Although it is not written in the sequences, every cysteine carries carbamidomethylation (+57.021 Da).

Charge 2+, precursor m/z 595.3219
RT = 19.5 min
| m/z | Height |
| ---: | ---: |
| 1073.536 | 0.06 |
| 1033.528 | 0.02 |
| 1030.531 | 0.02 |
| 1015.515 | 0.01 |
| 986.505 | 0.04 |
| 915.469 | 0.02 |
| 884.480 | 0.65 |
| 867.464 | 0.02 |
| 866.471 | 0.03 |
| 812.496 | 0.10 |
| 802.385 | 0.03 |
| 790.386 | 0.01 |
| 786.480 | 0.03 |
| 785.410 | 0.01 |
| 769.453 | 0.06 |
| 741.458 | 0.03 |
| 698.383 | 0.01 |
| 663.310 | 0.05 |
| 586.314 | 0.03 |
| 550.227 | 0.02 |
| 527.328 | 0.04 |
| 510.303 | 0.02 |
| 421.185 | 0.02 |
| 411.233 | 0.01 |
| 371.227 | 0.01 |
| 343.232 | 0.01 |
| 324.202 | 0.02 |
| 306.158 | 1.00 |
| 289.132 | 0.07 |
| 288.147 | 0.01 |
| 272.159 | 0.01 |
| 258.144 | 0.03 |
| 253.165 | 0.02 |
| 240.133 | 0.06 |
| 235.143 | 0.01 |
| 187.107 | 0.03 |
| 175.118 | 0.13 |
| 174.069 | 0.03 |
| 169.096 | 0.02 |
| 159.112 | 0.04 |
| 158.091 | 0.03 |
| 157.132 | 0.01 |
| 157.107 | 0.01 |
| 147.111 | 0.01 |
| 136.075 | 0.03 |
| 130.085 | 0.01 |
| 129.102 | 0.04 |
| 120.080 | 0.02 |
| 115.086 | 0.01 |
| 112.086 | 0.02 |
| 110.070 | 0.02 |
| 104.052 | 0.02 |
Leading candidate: VSALRLEDMR
Est. probability: 99%
Modified residues: none
Elemental formula: C49H88N16O16S
Monoisotopic mass: 1188.6285 Da
Mass error: +0.6 ppm
Intensity explained: 85%
From protein: Ribulose bisphosphate carboxylase large chain (rbcL, Q9TK52)
Residues: 134-143
Observed mass: 1188.629 Da
Specificity: one end was not made by the enzyme
Peaks accounted for:
104.05 → immonium M
112.09 → immonium R-NH3
157.11 → y1-H2O
158.09 → y1-NH3
159.11 → a2
169.10 → b2-H2O
175.12 → y1
187.11 → b2
240.13 → b3-H2O
258.14 → b3
272.16 → internal SAL
288.15 → y2-H2O
289.13 → y2-NH3
306.16 → y2
343.23 → a4
371.23 → b4
421.19 → y3
510.30 → b5-NH3
527.33 → b5
550.23 → y4
586.31 → precursor-H2O(2+)
663.31 → y5
741.46 → a7
769.45 → b7
802.39 → y6-NH3
866.47 → b8-H2O
884.48 → b8
915.47 → y7-NH3
986.51 → y8-NH3
1015.52 → b9
1073.54 → y9-NH3

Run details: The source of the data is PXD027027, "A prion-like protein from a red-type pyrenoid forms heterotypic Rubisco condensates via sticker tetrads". Sample species: Phaeodactylum tricornutum CCAP 1055/1. Sample conditions: strain: CCAP 1055/1; material: cells, soluble lysate fraction; extract: anti-Rubisco co-immunoprecipitation; treatment: DSP crosslinking. Protease for the digest: trypsin. MS instrument: Q Exactive | fragmentation: HCD.